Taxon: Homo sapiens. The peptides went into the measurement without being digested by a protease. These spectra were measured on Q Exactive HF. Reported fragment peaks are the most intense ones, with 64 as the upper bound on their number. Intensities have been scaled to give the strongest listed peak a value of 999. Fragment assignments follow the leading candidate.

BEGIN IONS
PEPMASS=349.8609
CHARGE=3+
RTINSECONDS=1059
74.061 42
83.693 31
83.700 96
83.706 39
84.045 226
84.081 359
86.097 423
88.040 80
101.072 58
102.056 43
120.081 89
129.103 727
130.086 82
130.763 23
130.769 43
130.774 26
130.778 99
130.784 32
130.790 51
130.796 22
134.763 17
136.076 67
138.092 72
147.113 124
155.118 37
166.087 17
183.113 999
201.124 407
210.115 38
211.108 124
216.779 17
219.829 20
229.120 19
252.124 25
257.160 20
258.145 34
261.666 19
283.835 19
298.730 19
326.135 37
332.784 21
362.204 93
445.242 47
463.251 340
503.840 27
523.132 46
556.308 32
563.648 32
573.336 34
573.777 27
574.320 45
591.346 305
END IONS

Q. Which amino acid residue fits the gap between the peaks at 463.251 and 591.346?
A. Gap 128.095: lysine (K), residue mass 128.095.

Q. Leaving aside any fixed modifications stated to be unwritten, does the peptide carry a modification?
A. No, none.

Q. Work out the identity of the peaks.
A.
ion	m/z
y1 2+	74.061
imm. E-H2O	84.045
imm. K-NH3	84.081
imm. L/I	86.097
imm. D	88.040
imm. Q	101.072
a1	102.056
y1-H2O	129.103
y1-NH3	130.086
y2 2+	138.092
y1	147.113
a2	201.124
b2-H2O	211.108
b2	229.120
y2-H2O	257.160
y2-NH3	258.145
b3-H2O	326.135
y3	362.204
y4-H2O	445.242
y4	463.251
y5-H2O	573.336
y5-NH3	574.320
y5	591.346

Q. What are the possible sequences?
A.
1. EVDIKTSQK (confidence 0.99)

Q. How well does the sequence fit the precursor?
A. With a calculated m/z of 349.8609, the error comes to +0.1 ppm.

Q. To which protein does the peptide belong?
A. Mitotic deacetylase-associated SANT domain protein (MIDEAS, Q6PJG2), residues 904 to 912.

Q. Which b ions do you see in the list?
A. b2.